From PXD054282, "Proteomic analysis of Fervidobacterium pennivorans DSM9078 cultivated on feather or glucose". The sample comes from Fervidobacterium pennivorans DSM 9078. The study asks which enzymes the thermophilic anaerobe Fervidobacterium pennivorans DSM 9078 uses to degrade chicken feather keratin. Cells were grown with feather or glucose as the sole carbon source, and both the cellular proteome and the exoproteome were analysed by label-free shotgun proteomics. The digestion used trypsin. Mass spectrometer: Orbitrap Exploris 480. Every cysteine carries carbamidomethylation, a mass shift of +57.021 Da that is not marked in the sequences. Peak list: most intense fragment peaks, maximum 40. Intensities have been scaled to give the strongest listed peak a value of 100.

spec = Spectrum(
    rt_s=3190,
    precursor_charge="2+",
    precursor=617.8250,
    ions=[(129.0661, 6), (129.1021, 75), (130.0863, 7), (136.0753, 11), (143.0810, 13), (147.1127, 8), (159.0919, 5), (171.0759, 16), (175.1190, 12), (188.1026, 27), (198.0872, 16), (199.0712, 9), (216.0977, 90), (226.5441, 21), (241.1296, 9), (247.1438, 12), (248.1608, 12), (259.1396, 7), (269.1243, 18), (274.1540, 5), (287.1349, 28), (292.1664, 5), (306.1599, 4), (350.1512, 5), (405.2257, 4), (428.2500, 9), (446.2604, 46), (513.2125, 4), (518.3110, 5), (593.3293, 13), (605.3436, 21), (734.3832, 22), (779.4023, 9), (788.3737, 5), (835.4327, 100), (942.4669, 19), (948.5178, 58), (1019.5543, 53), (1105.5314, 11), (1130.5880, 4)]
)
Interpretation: NTAITESIVMR, 0.99
Elemental formula: C51H91N15O18S
Theoretical neutral mass: 1233.6387 Da
Intensity explained: 59%
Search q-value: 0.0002
Taxon: Fervidobacterium pennivorans
Residues the ladder does not order: N1-T2
Explained peaks: 175.1190 y1 +R | 306.1599 y2 +M | 405.2257 y3 +V | 518.3110 y4 +I | 605.3436 y5 +S | 734.3832 y6 +E | 835.4327 y7 +T | 948.5178 y8 +I | 1019.5543 y9 +A | 216.0977 b2 +NT | 287.1349 b3 +A | 198.0872 b2-H2O | 199.0712 b2-NH3 | 269.1243 b3-H2O | 188.1026 a2 | 259.1396 a3